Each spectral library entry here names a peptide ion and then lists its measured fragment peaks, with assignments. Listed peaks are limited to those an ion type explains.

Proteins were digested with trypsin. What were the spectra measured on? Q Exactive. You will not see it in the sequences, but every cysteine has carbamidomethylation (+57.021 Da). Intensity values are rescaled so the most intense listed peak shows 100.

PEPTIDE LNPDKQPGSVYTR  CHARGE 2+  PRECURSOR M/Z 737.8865
175.118 3 y1
213.086 2 internal PD
228.133 15 b2
341.181 25 internal PDK
469.239 23 b9++
518.279 3 y9++
624.320 57 y11++
681.340 6 y12++
696.364 13 b6
729.375 3 precursor-NH3++
779.401 100 y7
907.459 28 y8
1035.554 7 y9
1247.634 15 y11
Confidence: 0.99